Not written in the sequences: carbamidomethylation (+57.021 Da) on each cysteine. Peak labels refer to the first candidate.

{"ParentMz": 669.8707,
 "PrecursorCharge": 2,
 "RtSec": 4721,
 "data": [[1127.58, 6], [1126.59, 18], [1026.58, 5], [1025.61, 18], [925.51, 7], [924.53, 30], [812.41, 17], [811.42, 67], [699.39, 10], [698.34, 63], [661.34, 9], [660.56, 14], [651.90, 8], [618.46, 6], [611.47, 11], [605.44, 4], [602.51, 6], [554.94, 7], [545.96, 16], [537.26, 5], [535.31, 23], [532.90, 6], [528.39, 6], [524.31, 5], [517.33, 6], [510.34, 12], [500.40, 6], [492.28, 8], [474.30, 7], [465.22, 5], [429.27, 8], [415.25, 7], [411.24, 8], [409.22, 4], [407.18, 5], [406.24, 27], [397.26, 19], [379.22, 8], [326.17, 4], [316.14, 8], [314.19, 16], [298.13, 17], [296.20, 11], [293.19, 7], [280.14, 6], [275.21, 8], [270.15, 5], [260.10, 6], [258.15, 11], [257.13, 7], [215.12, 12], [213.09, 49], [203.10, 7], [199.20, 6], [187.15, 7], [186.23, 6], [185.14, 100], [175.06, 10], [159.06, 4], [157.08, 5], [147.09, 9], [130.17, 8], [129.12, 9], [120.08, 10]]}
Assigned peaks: 147.09 y1 +K, 275.21 y2 +Q, 406.24 y3 +M, 535.31 y4 +E, 698.34 y5 +Y, 811.42 y6 +I, 924.53 y7 +L, 1025.61 y8 +T, 1126.59 y9 +T, 213.09 b2 +VL, 314.19 b3 +T, 415.25 b4 +T, 528.39 b5 +L, 129.12 y1-H2O, 257.13 y2-H2O, 258.15 y2-NH3, 517.33 y4-H2O, 611.47 y10-H2O^2, 296.20 b3-H2O, 397.26 b4-H2O, 510.34 b5-H2O, 185.14 a2, 500.40 a5, 407.18 y3 iso1, 699.39 y5 iso1, 812.41 y6 iso1, 925.51 y7 iso1, 1026.58 y8 iso1, 1127.58 y9 iso1
Call: VLTTLIYEMQK (prob. 99%)
Modifications: none; Molecular formula: C61H103N13O18S; Backbone bonds with an ion: 9 of 10; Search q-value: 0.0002; Neutral mass: 1337.727 Da; Order taken from the database: V1-L2

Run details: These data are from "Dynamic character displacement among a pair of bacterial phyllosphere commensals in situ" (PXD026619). The study covers Rhizobium sp. Leaf68 and Sphingomonas sp. Leaf257. Peptides were generated by digestion with trypsin. Instrument = Orbitrap Fusion; fragmentation = HCD. The fragment scans are low resolution (about ±0.5 m/z).